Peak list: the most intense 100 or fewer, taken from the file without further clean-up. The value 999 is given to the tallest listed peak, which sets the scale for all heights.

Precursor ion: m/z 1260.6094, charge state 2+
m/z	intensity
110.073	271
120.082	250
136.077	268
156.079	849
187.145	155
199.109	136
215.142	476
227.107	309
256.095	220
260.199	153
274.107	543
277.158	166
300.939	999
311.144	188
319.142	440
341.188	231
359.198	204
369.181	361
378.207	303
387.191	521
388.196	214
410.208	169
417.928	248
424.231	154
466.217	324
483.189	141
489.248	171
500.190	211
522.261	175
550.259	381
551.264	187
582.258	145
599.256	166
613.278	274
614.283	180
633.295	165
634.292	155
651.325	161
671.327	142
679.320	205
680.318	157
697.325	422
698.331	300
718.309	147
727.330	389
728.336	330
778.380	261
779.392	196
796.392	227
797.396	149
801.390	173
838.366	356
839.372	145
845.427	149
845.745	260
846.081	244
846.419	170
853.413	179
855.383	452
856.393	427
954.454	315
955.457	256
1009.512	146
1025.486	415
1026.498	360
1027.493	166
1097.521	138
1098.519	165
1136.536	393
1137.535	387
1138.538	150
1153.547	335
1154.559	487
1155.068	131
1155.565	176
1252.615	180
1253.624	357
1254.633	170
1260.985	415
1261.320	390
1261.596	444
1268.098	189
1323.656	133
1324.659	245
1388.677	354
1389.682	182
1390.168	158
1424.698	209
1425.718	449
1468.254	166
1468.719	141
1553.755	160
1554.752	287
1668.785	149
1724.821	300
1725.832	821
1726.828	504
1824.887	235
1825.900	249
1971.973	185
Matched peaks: y1 +H 156.08 | y2 +Y 319.14 | y3 +F 466.22 | y4 +F 613.28 | y5 +N 727.33 | y6 +Q 855.38 | y7 +V 954.45 | y8 +A 1025.49 | y9 +Q 1153.55 | y10 +V 1252.62 | y11 +A 1323.66 | y12 +T 1424.70 | y13 +E 1553.76 | y15 +GN 1724.82 | b3 +GDT 274.11 | b4 +L 387.19 | b5 +Y 550.26 | b6 +F 697.33 | b7 +V 796.39 | b8 +G 853.41 | y6-17 838.37 | y9-17 1136.54 | b3-18 256.10 | b4-18 369.18 | b6-18 679.32 | b7-18 778.38 | a5 522.26 | internal-TL-28 187.15 | internal-TL 215.14 | internal-LY 277.16 | internal-YF 311.14 | internal-TLY 378.21 | internal-YFV 410.21 | internal-VQNF 489.25 | immonium H 110.07 | immonium F 120.08 | immonium Y 136.08 | b4 M+1 388.20 | b5 M+1 551.26 | y4 M+1 614.28 | b6-18 M+1 680.32 | b6 M+1 698.33 | y5 M+1 728.34 | b7 M+1 797.40 | y6-17 M+1 839.37 | y6 M+1 856.39 | y7 M+1 955.46 | y8 M+1 1026.50 | y8 M+2 1027.49 | y9-17 M+1 1137.54 | y9-17 M+2 1138.54 | y13 M+1 1554.75
Rank 1: GDTLYFVGNETAVQAVQNFFYH
Certainty: 99%
Alternative assignments: none
Modifications: none | Formula: C117H162N28O35 | Monoisotopic mass: 2519.1757 Da | Mass error: +11.3 ppm | Matched intensity: 56% | Cleavages seen: 19 of 21 | Neutral mass: 2519.204 Da | Residues the ladder does not order: G1-T3

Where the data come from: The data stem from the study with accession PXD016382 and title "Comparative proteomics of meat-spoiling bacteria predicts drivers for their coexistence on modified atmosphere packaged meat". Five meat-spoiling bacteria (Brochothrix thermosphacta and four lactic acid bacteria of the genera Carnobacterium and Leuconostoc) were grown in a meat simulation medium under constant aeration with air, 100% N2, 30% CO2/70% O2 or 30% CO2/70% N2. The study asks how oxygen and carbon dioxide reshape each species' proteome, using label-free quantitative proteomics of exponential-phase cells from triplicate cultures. The sample: material: bacterial cells; medium: meat simulation medium; time: exponential growth phase. Proteins were digested with trypsin. Fragment spectra were generated by HCD and measured on Q Exactive HF-X.